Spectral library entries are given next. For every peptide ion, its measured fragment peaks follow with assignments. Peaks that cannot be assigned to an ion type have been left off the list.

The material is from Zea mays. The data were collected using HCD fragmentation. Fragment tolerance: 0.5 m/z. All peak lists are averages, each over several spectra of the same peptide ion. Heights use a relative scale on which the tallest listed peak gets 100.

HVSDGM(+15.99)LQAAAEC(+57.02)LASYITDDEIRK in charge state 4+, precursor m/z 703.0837
643.36 (100) [b6] 876.52 (55) [y7] 1239.69 (42) [y10] 1310.73 (39) [y11]
496.35 (36) [b5] 478.37 (33) [b9^2+] 963.76 (31) [y17^2+] 644.36 (30) [b6 13C]
989.59 (30) [y8] 756.43 (27) [b7] 892.71 (24) [y15^2+] 1152.72 (23) [y9]
322.29 (23) [b6^2+] 1240.69 (23) [y10 13C] 442.88 (22) [b8^2+] 545.39 (20) [y4]
1311.76 (20) [y11 13C] 927.92 (18) [y16^2+] 820.53 (18) [b16-H2O^2+] 378.83 (17) [b7^2+]
660.45 (17) [y5] 237.18 (17) [b2] 792.34 (16) [y13^2+] 775.43 (15) [y6]
209.20 (15) [a2] 416.32 (14) [y3] 877.55 (14) [y7 13C] 1153.68 (14) [y9 13C]
615.35 (13) [a6] 856.83 (13) [y14^2+] 990.55 (12) [y8 13C]
Match confidence: firm, 99%

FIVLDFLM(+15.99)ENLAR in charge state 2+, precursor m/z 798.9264
1124.51 (100) [y9] 1237.56 (69) [y10] 749.34 (52) [y6] 1336.66 (52) [y11]
1125.49 (46) [y9 13C] 1337.61 (28) [y11 13C] 750.33 (16) [y6 13C] 588.31 (13) [b5]
Match confidence: firm, 99%